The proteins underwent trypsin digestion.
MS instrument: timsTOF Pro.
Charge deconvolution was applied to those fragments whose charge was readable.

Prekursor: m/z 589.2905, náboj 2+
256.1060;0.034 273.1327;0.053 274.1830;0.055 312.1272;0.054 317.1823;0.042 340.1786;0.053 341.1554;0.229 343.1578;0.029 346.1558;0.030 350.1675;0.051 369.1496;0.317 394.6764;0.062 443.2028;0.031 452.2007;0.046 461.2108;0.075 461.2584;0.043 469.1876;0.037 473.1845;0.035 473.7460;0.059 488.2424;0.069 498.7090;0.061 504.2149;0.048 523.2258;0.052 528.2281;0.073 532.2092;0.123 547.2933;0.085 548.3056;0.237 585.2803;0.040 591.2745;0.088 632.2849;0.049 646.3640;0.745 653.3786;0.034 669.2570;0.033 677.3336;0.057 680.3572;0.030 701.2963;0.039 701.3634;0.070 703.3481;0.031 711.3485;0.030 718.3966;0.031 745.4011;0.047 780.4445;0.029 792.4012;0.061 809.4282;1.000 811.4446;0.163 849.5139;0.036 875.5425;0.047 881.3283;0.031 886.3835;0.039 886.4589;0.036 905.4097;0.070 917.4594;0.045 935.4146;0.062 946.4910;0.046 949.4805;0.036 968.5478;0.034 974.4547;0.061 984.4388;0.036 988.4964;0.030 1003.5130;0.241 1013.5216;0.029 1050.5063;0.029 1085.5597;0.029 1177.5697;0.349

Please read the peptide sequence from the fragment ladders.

In neutral form, the 2+ precursor at m/z 589.2905 has a mass of 1176.566 Da.

y series, read from the C-terminus, beginning at water plus a proton (19.018):
y2 274.1830: +255.1652 = possibly R + V (order not shown)
y4 547.2933: +273.1103 = possibly C(+57.02) + L/I, or S + W (order not shown)
y5 646.3640: +99.0707 = V
y6 809.4282: +163.0642 = Y
y7 946.4910: +137.0628 = H
y8 1003.5130: +57.0220 = G
The last y ion falls 174.06 short of MH+, which corresponds to a mass that would fit S + S

b ions in order from the N-terminus, measured from a proton (1.007):
b ion 369.1496: +368.1423 = residues left unassigned
b ion 532.2092: +163.0596 = Y

From these steps alone: (174.06 Da)GHYV(273.1103 Da)(255.1652 Da).

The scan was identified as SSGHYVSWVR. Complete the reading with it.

The gap of 174.06 is SS, calculated 174.064.
The gap of 273.1103 is SW, calculated 273.111.
The gap of 255.1652 is VR, calculated 255.170.
Its calculated mass is 1176.568 Da, and the precursor gives 1176.566.

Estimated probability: 0.99
Identified fragments:
y2: 274.1830
a4: 341.1554
int(YVS): 350.1675
b4: 369.1496
y7^2+: 473.7460
a5: 504.2149
b5: 532.2092
y4: 547.2933
y5: 646.3640
y6-17: 792.4012
y6: 809.4282
b8-18: 886.3835
y7: 946.4910
y8: 1003.5130
p: 1177.5697